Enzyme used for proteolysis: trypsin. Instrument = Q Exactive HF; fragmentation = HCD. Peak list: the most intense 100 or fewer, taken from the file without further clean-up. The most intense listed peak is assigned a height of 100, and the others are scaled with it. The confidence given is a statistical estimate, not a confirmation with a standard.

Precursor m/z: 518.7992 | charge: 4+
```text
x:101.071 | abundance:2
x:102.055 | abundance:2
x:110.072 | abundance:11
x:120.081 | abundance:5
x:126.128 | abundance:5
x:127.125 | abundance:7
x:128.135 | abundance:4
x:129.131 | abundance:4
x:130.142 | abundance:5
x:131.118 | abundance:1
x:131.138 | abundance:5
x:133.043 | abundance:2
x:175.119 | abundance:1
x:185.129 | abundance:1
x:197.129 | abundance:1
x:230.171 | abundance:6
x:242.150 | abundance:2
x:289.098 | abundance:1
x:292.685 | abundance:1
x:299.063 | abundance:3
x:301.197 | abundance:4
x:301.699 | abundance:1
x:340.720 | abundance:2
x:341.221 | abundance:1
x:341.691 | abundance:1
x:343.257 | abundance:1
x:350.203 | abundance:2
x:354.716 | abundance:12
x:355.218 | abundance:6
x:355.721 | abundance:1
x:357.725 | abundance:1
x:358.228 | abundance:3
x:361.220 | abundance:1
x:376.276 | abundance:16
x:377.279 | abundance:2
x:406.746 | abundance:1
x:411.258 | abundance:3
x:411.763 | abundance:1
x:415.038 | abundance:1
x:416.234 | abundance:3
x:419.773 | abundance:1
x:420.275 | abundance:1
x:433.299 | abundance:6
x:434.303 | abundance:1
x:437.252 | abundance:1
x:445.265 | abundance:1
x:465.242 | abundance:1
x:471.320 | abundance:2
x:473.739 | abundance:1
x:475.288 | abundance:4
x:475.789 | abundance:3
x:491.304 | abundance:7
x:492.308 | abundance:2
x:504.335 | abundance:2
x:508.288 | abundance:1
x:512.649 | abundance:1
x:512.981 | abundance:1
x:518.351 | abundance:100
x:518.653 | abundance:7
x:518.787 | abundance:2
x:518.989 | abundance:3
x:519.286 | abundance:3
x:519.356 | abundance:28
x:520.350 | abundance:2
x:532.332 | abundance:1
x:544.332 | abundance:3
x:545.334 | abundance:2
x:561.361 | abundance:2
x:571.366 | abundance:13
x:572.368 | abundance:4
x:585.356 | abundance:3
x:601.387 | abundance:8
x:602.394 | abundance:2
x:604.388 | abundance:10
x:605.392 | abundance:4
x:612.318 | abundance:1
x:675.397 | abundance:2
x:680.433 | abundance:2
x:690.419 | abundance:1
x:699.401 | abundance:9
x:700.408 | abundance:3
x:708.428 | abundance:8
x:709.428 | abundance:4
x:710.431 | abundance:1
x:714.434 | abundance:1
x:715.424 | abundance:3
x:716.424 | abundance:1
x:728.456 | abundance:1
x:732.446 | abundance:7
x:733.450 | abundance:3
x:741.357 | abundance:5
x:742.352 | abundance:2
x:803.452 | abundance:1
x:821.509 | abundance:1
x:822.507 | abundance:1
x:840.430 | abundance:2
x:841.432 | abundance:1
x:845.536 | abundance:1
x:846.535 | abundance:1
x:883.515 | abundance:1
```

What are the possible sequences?
[TMT6plex]-QLNNLALLC[Carbamidomethyl]QNQGK[TMT6plex], 99%

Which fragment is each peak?
376.276 y1, 699.401 b4, 127.125 reporter ion, 433.299 y2, 230.171 tag ion, 126.128 reporter ion, 130.142 reporter ion, 131.138 reporter ion, 128.135 reporter ion, 129.131 reporter ion, 700.408 b4 isotope, 544.332 y3-NH3, 358.228 b1, 585.356 b3, 377.279 y1 isotope, 675.397 y4, 101.071 Q immonium, 545.334 y3-NH3 isotope, 561.361 y3, 133.043 C(cam) immonium, 471.320 b2, 434.303 y2 isotope, 803.452 y5, 473.739 y6-NH3++, 883.515 b6
Probably mixed in: [TMT6plex]-LLDHLQLDK[TMT6plex], 3+, precursor 518.32. Ions: 491.304 y2, 571.366 b3, 604.388 y3, 708.428 b4, 732.446 y4, 821.509 b5